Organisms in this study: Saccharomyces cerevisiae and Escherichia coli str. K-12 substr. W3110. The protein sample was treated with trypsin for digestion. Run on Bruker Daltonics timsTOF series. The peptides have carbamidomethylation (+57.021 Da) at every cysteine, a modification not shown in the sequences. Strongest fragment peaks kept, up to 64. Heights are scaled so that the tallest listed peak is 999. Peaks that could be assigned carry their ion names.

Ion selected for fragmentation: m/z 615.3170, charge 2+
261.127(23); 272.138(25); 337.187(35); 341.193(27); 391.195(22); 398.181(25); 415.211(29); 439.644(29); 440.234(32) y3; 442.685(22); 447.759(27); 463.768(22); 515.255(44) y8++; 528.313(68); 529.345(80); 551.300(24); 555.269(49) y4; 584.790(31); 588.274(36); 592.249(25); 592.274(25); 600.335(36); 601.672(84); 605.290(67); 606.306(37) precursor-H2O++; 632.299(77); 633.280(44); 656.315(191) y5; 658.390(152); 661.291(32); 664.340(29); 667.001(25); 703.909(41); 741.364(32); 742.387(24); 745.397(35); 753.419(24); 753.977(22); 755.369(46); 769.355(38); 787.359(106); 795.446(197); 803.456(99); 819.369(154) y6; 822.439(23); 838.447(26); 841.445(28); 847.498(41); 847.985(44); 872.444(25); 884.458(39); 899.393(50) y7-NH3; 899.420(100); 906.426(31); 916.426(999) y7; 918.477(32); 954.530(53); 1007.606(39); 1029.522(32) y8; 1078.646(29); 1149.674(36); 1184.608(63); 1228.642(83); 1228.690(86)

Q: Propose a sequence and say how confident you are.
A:
1. SLLPYTDRHQ (confidence 99%)

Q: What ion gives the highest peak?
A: For m/z 916.426, the assignment is y7: the last 7 residues (PYTDRHQ), charge 1+.